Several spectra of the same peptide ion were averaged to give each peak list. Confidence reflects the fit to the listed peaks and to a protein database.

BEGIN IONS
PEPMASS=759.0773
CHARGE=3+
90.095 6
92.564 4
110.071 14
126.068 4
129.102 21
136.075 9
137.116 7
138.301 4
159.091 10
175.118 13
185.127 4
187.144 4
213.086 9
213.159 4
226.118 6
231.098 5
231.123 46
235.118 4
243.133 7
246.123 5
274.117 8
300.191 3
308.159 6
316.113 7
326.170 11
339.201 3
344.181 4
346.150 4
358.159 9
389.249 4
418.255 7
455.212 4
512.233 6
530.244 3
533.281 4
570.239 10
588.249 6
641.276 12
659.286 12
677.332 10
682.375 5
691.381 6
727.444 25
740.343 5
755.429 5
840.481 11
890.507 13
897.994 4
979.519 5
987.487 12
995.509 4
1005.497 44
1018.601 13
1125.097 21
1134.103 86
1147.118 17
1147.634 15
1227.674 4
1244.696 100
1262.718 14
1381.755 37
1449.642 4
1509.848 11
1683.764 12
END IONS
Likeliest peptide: ETLEDAVK[Label:13C(6)15N(2)]HPEKYPQLTIR
Conf.: 99%
Formula: C95[13C]6H163N25[15N]2O32
Explained intensity: 47%
Cleavages seen: 12 of 18
Protein: Autonomous glycyl radical cofactor (grcA, P68066)
Species: Escherichia coli
Residues whose order the peaks leave open: E1-T2, E4-D5, V7-K8, P14-L16, T17-I18
Annotation: 110.071 H immonium, 136.075 Y immonium, 175.118 y1+, 213.086 b2-H2O+, 226.118 int PQ, 231.098 b2+, 235.118 int HP, 243.133 int LE, 316.113 int EDA, 326.170 b3-H2O+, 339.201 int PQL, 344.181 b3+, 358.159 int LED, 389.249 y3+, 455.212 b4-H2O+, 570.239 b5-H2O+, 588.249 b5+, 641.276 b6-H2O+, 659.286 b6+, 682.375 y11-H2O++, 691.381 y11++, 727.444 y6+, 740.343 b7-H2O+, 890.507 y7+, 1018.601 y8+, 1147.634 y9+, 1227.674 y10-NH3+, 1244.696 y10+, 1381.755 y11+

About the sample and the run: Species sampled: Escherichia coli. The spectra were recorded with HCD fragmentation.